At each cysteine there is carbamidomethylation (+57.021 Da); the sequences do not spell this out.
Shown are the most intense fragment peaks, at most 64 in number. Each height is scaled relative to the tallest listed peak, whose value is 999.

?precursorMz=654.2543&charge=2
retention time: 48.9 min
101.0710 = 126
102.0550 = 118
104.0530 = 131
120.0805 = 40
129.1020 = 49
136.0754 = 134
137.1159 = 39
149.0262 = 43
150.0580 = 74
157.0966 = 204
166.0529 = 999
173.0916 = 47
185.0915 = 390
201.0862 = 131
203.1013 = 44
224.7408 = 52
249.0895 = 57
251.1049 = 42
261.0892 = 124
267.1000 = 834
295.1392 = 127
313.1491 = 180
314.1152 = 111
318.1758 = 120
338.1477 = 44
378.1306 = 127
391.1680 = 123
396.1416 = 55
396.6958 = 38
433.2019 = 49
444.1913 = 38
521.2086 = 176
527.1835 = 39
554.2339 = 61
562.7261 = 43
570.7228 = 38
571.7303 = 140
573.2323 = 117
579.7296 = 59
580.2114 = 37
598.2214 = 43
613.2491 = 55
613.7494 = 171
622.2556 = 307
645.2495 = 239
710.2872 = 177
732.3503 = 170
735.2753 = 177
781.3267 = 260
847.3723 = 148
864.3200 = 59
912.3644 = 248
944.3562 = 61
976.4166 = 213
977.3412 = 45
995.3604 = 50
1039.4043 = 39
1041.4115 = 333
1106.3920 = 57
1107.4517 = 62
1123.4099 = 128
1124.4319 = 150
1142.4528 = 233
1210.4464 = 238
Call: PSQMEHAMETM(+15.99)
Confidence: very strong, 99%
Modified residues: oxidation on M11
Chemical formula: C51H82N14O20S3
Matched intensity: 76%
Backbone bonds with an ion: 10 of 10
Organism: Homo sapiens
Neutral mass: 1306.494 Da
Fragment assignments:
- 101.0710: immonium Q
- 102.0550: immonium E
- 104.0530: immonium M
- 157.0966: a2
- 166.0529: y1
- 185.0915: b2
- 203.1013: y2-CH4SO
- 249.0895: y2-H2O
- 261.0892: internal-ME
- 267.1000: y2
- 295.1392: b3-H2O
- 313.1491: b3
- 338.1477: internal-EHA
- 378.1306: y3-H2O
- 391.1680: b7²⁺
- 396.1416: y3
- 444.1913: b4
- 521.2086: b9²⁺
- 527.1835: y4
- 562.7261: b10-H2O²⁺
- 571.7303: b10²⁺
- 573.2323: b5
- 580.2114: y5-H2O
- 598.2214: y5
- 622.2556: prec-CH4SO²⁺
- 645.2495: prec-H2O²⁺
- 710.2872: b6
- 735.2753: y6
- 781.3267: b7
- 864.3200: y7
- 912.3644: b8
- 977.3412: y8-H2O
- 995.3604: y8
- 1041.4115: b9
- 1106.3920: y9-NH3
- 1123.4099: y9
- 1142.4528: b10
- 1210.4464: y10

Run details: The sample analysed here came from Homo sapiens. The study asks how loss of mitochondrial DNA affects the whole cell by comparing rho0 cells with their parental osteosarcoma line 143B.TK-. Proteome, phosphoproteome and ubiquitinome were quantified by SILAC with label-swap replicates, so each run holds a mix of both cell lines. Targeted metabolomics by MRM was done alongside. Experimental condition: material: cells; strain: 143B.TK- and its rho0 derivative (mixed); method: SILAC labelling, Q Exactive; silac mix: rho0 cells versus parental 143B.TK- cells; fraction: pH 5. Fragmentation: HCD.